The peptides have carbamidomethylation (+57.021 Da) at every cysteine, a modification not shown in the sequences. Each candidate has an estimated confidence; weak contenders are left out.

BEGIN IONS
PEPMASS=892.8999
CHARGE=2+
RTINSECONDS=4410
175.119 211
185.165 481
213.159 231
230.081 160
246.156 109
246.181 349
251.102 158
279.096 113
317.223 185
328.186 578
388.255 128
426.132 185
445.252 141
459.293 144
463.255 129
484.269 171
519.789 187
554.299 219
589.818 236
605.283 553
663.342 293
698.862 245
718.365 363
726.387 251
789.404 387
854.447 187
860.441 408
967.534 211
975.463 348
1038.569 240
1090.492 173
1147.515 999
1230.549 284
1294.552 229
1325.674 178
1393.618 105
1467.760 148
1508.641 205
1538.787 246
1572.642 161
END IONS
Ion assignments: y1 = 175.119, a2 = 185.165, b2 = 213.159, y2 = 246.156, internal-DY-CO = 251.102, internal-DY = 279.096, b3 = 328.186, internal-DYM[Oxidation] = 426.132, y4 = 445.252, y5 = 605.283, y6 = 718.365, y7 = 789.404, y8 = 860.441, y9 = 975.463, y10 = 1090.492, y11 = 1147.515, y12-CH4SO = 1230.549, y12 = 1294.552, y13-CH4SO = 1393.618, y14-CH4SO = 1508.641, y14 = 1572.642
Best candidate: VIDYM[Oxidation]GDDAAICQAAR (confident, 99%)
Elemental formula: C73H117N21O27S2 | Precursor error: -0.9 ppm | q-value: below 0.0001 | Organism: Ruegeria pomeroyi | Stretches of unproven order: V1-I2, Q13-A14

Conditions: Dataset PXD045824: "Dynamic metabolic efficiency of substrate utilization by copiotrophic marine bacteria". Organisms in this study: Alteromonas macleodii and Ruegeria pomeroyi DSS-3. The sample: strain: DSS-3; material: cells; medium: acetate. The proteins were cleaved with trypsin. Acquisition was done on Orbitrap Fusion.